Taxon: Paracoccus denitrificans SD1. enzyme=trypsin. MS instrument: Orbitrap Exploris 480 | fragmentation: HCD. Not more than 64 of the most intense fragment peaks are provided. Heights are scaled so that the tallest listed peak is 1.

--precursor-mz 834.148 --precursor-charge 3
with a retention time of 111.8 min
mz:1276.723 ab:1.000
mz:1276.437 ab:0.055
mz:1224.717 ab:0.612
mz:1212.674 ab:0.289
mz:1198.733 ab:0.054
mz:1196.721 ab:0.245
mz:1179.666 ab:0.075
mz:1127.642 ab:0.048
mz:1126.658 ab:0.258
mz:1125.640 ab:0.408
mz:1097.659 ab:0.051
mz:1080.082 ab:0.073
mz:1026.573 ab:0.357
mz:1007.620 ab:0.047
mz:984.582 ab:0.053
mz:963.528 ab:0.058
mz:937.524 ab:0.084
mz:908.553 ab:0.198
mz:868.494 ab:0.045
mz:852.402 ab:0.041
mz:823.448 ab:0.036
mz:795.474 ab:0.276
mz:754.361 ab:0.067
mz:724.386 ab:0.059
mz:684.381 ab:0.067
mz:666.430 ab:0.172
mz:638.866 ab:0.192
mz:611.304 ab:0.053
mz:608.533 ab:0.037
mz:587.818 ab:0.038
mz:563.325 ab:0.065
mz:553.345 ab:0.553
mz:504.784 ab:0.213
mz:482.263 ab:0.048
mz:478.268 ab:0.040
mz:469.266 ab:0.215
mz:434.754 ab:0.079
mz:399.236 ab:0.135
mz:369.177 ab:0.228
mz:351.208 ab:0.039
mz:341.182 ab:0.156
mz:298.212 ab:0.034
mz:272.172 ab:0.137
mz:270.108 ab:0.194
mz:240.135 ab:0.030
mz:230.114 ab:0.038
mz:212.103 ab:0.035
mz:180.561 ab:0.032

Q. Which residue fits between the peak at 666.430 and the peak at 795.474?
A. The step is 129.044; glutamate (E) has residue mass 129.043 and matches it.

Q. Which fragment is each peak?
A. 272.17: y2 +PR | 553.35: y5 +PAL | 666.43: y6 +I | 795.47: y7 +E | 908.55: y8 +L | 1007.62: y9 +V | 1179.67: y11 +GD | 1276.72: y12 +P | 638.87: y12^2 | 684.38: b5 | 399.24: b6^2 +L | 868.49: b7 +A | 434.75: b7^2 | 478.27: b8^2 +S | 1026.57: b9 +A | 1125.64: b10 +V | 563.33: b10^2 | 1224.72: b11 +V | 937.52: b8-H2O | 469.27: b8-H2O^2 | 504.78: b9-H2O^2 | 212.10: int. ASA-H2O | 230.11: int. ASA | 270.11: int. PGD | 369.18: int. VPGD | 482.26: int. PGDVL | 611.30: int. PGDVLE

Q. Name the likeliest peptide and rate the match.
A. RDLIWLASAVVPGDVLEIPALPR [very strong, 99%]

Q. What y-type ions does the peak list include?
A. y2, y5, y6, y7, y8, y9, y11 and y12.

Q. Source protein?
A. L,D-TPase catalytic domain-containing protein (Pden_2376, A1B4M2), residues 139 to 161.

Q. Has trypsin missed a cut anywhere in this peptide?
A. 1 (after R1).